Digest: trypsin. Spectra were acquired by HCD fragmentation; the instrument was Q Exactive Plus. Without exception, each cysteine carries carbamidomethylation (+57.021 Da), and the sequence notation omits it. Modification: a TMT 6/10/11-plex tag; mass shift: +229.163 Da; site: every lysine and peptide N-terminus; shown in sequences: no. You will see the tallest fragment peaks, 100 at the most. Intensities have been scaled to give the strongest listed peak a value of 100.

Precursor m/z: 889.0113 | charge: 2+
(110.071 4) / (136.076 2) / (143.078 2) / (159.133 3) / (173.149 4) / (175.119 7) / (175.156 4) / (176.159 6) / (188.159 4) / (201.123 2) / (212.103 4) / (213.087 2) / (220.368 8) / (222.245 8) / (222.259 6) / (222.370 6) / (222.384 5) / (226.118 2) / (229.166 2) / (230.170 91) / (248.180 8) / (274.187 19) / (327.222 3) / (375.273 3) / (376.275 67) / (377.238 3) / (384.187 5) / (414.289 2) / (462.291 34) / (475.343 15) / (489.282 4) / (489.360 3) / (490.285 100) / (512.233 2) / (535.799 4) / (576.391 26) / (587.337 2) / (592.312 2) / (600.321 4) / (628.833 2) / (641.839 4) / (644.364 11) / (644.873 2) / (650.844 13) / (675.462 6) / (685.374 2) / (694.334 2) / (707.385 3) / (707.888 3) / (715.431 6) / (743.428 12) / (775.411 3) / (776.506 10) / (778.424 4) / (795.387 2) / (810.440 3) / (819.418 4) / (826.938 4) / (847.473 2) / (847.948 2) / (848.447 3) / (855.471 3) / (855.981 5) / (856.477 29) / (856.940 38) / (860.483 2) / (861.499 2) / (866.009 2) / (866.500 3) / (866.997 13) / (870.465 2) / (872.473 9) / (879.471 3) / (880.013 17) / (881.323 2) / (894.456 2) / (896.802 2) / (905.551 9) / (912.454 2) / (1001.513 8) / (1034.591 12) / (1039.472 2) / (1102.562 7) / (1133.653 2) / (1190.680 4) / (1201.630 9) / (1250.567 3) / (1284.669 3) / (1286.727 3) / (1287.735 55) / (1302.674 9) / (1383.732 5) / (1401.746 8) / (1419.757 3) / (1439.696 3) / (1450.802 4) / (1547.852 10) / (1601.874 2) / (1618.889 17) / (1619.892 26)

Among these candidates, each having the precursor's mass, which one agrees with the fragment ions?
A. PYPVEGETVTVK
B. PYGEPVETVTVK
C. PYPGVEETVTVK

C; PYPGVEETVTVK. How many b and y ions does each candidate match? 19 for A, 17 for B and 22 for C.

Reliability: 99%
Peak identities:
136.08: immonium Y
201.12: internal-TV
230.17: tag ion
327.22: b1
376.28: y1
462.29: a2
475.34: y2
490.29: b2
512.23: internal-PGVEE
576.39: y3
587.34: b3
644.36: b4
675.46: y4
715.43: a5
743.43: b5
776.51: y5
872.47: b6
905.55: y6
1001.51: b7
1034.59: y7
1102.56: b8
1133.65: y8
1190.68: y9
1201.63: b9
1284.67: b10-H2O
1287.74: y10
1302.67: b10
1383.73: b11-H2O
1401.75: b11
1450.80: y11